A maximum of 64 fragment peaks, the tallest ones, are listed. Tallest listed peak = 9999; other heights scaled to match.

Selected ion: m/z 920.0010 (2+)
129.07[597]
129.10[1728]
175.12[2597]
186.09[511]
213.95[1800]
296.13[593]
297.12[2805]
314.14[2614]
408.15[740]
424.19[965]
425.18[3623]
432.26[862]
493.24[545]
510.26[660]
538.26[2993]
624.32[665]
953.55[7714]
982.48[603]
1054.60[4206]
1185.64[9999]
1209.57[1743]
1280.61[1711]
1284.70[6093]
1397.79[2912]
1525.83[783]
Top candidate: QGQQLVMTPQLQQAIR 99%
PTMs: none
Chemical formula: C78H135N25O24S
Calculated mass: 1837.9833 Da
Precursor error: +2.3 ppm
Explained intensity: 79%
Residues whose order the peaks leave open: Q1-G2, P9-I15
Ions assigned:
* 175.12 = y1
* 186.09 = b2
* 296.13 = b3-H2O
* 297.12 = b3-NH3
* 314.14 = b3
* 424.19 = b4-H2O
* 425.18 = b4-NH3
* 538.26 = b5-NH3
* 953.55 = y8
* 1054.60 = y9
* 1185.64 = y10
* 1284.70 = y11
* 1397.79 = y12

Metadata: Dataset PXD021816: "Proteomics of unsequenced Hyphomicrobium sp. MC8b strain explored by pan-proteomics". Sample species: Hyphomicrobium sp. MC8b. Conditions of this sample: strain: MC8b; material: cells; medium: mineral minimal medium; time: exponential phase; genome: PRJEB40967. The peptides result from digestion with trypsin. Acquisition instrument: Q Exactive HF.